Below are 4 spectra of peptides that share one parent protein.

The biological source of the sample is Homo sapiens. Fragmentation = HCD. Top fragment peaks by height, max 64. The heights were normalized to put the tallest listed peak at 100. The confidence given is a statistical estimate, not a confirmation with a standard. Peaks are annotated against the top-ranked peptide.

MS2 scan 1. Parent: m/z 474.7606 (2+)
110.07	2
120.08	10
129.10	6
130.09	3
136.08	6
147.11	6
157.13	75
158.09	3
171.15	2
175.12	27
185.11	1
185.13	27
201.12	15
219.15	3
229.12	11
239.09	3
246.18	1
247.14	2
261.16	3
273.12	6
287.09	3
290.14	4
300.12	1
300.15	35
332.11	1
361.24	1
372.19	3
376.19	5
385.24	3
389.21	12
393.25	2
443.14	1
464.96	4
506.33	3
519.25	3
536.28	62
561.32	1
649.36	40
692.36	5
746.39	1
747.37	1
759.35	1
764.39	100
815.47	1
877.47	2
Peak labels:
y1+ +R	175.12
y2+ +D	290.14
y3+ +V	389.21
y4+ +F	536.28
y5+ +I	649.36
y6+ +D	764.39
y7+ +L	877.47
b2+ +AL	185.13
b3+ +D	300.15
y1-NH3+	158.09
y2-NH3+	273.12
y3-NH3+	372.19
y4-NH3+	519.25
y6-H2O+	746.39
y6-NH3+	747.37
a2+	157.13
int LD-CO	201.12
int FV-CO	219.15
int LD	229.12
int FV	247.14
int IF	261.16
int DIF	376.19
imm(F)	120.08
Leading candidate: ALDIFVDR
Certainty: very high, 99%
Other possibilities: -

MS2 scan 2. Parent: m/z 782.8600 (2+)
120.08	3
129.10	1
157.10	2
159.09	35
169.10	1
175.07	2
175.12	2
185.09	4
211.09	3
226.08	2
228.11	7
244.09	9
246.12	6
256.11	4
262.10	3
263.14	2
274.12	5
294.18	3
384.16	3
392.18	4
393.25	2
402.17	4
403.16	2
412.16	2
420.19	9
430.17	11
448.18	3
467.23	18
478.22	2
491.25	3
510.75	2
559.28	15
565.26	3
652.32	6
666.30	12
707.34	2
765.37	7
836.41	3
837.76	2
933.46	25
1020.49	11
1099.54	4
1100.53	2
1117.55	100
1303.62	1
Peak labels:
y1+ +R	175.12
y4+ +SSE	478.22
y5+ +S	565.26
y6+ +T	666.30
y7+ +V	765.37
y8+ +A	836.41
y9+ +P	933.46
y9++	467.23
y10+ +S	1020.49
y10++	510.75
y11+ +P	1117.55
y11++	559.28
y12+ +W	1303.62
y12++	652.32
b2+ +SS	175.07
b3+ +S	262.10
b4+ +W	448.18
y11-H2O+	1099.54
y11-NH3+	1100.53
b3-H2O+	244.09
b4-H2O+	430.17
a4+	420.19
int PS-CO	157.10
int PA	169.10
int PS	185.09
int SW-CO	246.12
int SW-H2O	256.11
int SW	274.12
imm(W)	159.09
Leading candidate: SSSWPSPAVTSSSER
Certainty: high, 90%
Other possibilities: -

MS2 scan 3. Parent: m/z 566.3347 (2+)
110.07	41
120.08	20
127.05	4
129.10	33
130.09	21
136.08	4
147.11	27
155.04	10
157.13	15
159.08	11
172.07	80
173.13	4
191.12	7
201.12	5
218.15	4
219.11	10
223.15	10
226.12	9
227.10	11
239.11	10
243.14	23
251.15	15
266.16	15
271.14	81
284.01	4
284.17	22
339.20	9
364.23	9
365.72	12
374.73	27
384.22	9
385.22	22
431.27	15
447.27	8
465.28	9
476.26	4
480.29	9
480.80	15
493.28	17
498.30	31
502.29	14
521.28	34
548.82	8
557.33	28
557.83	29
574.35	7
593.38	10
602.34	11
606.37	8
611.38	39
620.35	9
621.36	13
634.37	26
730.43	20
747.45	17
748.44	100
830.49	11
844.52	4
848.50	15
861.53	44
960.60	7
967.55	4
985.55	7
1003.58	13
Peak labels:
y1+ +K	147.11
y2+ +H	284.17
y3+ +T	385.22
y4+ +L	498.30
y5+ +I	611.38
y6+ +H	748.44
y6++	374.73
y7+ +L	861.53
y7++	431.27
y8+ +V	960.60
y8++	480.80
b2+ +GN	172.07
b3+ +V	271.14
b4+ +L	384.22
b5+ +H	521.28
b6+ +I	634.37
b7+ +L	747.45
b8+ +T	848.50
b9+ +H	985.55
b9++	493.28
y1-H2O+	129.10
y1-NH3+	130.09
y2-H2O+	266.16
y4-H2O+	480.29
y5-H2O+	593.38
b2-NH3+	155.04
b8-H2O+	830.49
b9-H2O+	967.55
a3+	243.14
a6+	606.37
prec-H2O++	557.33
int LH-CO	223.15
int TH	239.11
int LH	251.15
int LHI	364.23
int HILT	465.28
imm(H)	110.07
prec-H2O++ 13C	557.83
Leading candidate: GNVLHILTHK
Certainty: very high, 99%
Other possibilities: -

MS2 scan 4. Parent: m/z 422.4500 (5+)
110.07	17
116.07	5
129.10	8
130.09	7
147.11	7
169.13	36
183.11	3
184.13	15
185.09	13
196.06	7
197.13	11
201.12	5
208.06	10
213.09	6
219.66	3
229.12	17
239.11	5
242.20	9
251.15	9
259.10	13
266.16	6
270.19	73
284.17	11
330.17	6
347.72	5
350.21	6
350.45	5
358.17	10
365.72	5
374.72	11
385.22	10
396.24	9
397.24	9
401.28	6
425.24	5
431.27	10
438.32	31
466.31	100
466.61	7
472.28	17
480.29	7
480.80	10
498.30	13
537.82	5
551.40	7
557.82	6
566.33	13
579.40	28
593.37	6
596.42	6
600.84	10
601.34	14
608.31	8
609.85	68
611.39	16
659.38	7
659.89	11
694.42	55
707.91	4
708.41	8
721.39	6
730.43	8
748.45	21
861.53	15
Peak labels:
y1+ +K	147.11
y2+ +H	284.17
y3+ +T	385.22
y4+ +L	498.30
y5+ +I	611.39
y6+ +H	748.45
y6++	374.72
y7+ +L	861.53
y7++	431.27
y8++ +V	480.80
y9++ +N	537.82
y10++ +G	566.33
y11++ +S	609.85
y12++ +V	659.38
y13++ +P	707.91
y13+++	472.28
b2+ +RL	270.19
b3++ +P	184.13
b4+ +V	466.31
b5+ +L	579.40
b6+ +D	694.42
b6++	347.72
b7++ +P	396.24
y1-H2O+	129.10
y1-NH3+	130.09
y2-H2O+	266.16
y4-H2O+	480.29
y5-H2O+	593.37
y6-H2O+	730.43
y6-H2O++	365.72
y10-NH3++	557.82
y11-H2O++	600.84
y11-NH3++	601.34
a2+	242.20
a4+	438.32
a5+	551.40
int PV-CO	169.13
int DP-CO	185.09
int PV	197.13
int LD-CO	201.12
int DP	213.09
int LD	229.12
int TH	239.11
int LH	251.15
int SGN	259.10
int VSGN	358.17
int PVLD	425.24
imm(H)	110.07
y12++ 13C	659.89
Leading candidate: RLPVLDPVSGNVLHILTHK
Certainty: very high, 99%
Other possibilities: -

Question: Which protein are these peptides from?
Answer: 5'-AMP-activated protein kinase subunit gamma-3 (PRKAG3, Q9UGI9).

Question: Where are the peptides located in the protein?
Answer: SSSWPSPAVTSSSER (34-48), RLPVLDPVSGNVLHILTHK (307-325), GNVLHILTHK (316-325), ALDIFVDR (371-378).

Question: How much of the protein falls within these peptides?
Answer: 9% of the sequence (42 out of 489 residues).